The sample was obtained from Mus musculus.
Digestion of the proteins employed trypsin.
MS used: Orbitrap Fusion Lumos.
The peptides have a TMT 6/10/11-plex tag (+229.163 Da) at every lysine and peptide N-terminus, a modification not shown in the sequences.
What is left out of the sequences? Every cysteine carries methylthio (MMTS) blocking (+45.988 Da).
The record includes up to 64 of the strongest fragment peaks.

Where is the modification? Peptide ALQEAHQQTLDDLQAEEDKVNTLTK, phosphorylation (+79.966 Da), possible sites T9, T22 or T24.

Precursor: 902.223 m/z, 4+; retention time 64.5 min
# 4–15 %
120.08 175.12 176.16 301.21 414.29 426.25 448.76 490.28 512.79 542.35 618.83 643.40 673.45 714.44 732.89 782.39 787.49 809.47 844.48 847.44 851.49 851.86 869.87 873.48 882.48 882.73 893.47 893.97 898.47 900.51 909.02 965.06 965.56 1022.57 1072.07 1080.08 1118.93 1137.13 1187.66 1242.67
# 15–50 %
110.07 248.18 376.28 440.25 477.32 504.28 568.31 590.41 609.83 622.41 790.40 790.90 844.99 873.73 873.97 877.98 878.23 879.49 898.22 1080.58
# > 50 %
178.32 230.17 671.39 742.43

There is a fit between y2 at 477.32 and y3 at 590.41 and T22, and none between y2 at 477.32 and y3 at 590.41 and T24. Checked against b9(2+) at 618.83, b11(2+) at 732.89 and b12(2+) at 790.40: T22 fits, no fit for T9. So it is T22: ALQEAHQQTLDDLQAEEDKVNT(ph)LTK.

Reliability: 0.99
Assigned peaks: 110.07 immonium H | 230.17 cleaved tag | 301.21 b1 | 376.28 y1 | 414.29 b2 | 440.25 b6(2+) | 477.32 y2 | 504.28 b7(2+) | 542.35 b3 | 568.31 b8(2+) | 590.41 y3 | 609.83 b9-18(2+) | 618.83 b9(2+) | 622.41 y7-98(2+) | 643.40 a4 | 671.39 b4 | 673.45 y4-98 | 714.44 a5 | 732.89 b11(2+) | 742.43 b5 | 787.49 y5-98 | 790.40 b12(2+) | 790.90 b12(2+)+i | 844.48 y11-98(2+) | 844.99 y11-98(2+)+i | 851.49 a6 | 879.49 b6 | 893.47 y11(2+) | 893.97 y11(2+)+i | 965.06 y13-98(2+) | 965.56 y13-98(2+)+i | 1022.57 y14-98(2+) | 1080.08 y15-98(2+) | 1080.58 y15-98(2+)+i